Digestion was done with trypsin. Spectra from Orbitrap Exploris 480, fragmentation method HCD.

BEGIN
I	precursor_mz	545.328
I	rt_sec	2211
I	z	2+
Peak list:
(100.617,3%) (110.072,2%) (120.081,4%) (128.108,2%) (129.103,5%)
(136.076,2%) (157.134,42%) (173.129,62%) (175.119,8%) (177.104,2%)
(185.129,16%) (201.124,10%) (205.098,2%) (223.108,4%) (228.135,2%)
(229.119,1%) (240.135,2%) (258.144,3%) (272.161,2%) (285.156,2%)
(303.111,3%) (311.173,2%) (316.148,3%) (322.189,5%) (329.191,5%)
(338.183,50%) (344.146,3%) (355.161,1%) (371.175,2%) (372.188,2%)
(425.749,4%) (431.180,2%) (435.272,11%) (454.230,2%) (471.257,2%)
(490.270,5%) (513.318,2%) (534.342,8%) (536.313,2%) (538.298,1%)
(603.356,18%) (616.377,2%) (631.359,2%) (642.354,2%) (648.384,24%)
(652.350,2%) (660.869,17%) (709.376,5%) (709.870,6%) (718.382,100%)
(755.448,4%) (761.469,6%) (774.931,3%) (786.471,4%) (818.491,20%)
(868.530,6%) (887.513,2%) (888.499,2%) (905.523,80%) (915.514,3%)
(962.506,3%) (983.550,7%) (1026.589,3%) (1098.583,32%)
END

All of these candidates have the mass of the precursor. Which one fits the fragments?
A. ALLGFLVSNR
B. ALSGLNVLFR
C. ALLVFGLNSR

Choice B (ALSGLNVLFR). Matching the b and y ions to the spectrum gives 4 for A, 10 for B and 4 for C.

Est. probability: 99%
Fragment ions: y1 175.12, y2 322.19, y3 435.27, y4 534.34, y5 648.38, y6 761.47, y7 818.49, y8 905.52, b2 185.13, b3 272.16, y5-NH3 631.36, y8-H2O 887.51, y8-NH3 888.50, b4-H2O 311.17, b6-H2O 538.30, a2 157.13, LSG-H2O internal 240.14, LSG internal 258.14, GLN internal 285.16, SGLN internal 372.19, imm(F) 120.08